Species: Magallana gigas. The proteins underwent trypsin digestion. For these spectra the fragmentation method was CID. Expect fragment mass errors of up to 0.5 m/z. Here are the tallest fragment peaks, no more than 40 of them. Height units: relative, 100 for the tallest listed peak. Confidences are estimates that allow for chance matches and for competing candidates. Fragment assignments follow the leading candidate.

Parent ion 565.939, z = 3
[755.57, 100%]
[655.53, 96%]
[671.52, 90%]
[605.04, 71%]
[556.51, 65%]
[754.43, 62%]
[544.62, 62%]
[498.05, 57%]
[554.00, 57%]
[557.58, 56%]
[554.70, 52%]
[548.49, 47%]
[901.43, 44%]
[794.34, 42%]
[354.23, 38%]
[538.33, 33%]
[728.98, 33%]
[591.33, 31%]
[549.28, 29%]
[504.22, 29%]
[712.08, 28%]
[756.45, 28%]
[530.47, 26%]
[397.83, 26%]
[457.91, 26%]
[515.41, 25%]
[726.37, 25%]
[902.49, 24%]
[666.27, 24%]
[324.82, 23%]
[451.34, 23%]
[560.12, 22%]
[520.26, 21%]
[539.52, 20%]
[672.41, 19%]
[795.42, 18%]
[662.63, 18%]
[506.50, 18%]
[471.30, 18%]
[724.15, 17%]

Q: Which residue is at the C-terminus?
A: Lysine (K).

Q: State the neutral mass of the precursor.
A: 1694.795 Da, from (m/z − 1.00728) × 3.

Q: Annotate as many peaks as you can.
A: 671.52 is y11^2+, 754.43 is y6, 901.43 is y7, 728.98 is y12^2+, 591.33 is y5, 504.22 is y4, 515.41 is y8^2+, 902.49 is y7 iso1, 451.34 is y7^2+, 560.12 is parent-18^3+

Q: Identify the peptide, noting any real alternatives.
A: (-17.03)-QQDPSQQFYSTQKK
ID confidence: confident, 99%

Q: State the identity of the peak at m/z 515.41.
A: m/z 515.41 = y8^2+; the last 8 residues (QFYSTQKK), charge 2+.

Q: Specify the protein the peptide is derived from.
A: Endoplasmin (CGI_10025730, K1QX26), residues 958 to 971 (shared; other genes: 2).